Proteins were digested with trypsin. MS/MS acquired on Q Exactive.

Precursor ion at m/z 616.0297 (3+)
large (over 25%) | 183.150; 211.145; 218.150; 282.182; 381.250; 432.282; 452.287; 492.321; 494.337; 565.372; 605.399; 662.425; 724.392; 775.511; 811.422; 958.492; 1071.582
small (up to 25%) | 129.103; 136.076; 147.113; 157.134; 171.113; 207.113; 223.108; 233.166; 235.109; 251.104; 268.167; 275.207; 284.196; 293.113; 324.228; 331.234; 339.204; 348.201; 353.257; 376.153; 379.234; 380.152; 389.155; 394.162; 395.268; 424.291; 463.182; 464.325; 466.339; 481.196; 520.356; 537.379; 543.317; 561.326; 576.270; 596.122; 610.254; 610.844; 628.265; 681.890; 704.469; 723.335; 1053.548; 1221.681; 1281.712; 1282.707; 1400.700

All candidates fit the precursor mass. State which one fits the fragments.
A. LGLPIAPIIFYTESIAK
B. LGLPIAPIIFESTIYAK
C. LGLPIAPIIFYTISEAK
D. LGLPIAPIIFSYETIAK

Option D, LGLPIAPIIFSYETIAK. Looking at matched b and y ions, we get 14 for A, 13 for B, 13 for C and 17 for D.

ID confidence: very high
Fragment assignments: 147.113 y1, 218.150 y2, 331.234 y3, 432.282 y4, 561.326 y5, 724.392 y6, 811.422 y7, 958.492 y8, 1071.582 y9, 1281.712 y11, 171.113 b2, 284.196 b3, 381.250 b4, 494.337 b5, 565.372 b6, 662.425 b7, 775.511 b8, 129.103 y1-H2O, 543.317 y5-H2O, 353.257 a4, 466.339 a5, 537.379 a6, 183.150 internal LP-CO, 207.113 internal FS-CO, 211.145 internal LP, 223.108 internal SY-CO, 235.109 internal FS, 251.104 internal SY, 268.167 internal GLP, 282.182 internal PIA, 293.113 internal YE, 324.228 internal LPI, 376.153 internal YET-H2O, 379.234 internal PIAP, 394.162 internal YET, 395.268 internal LPIA, 481.196 internal SYET, 492.321 internal PIAPI, 136.076 imm Y, 1282.707 y11 M+1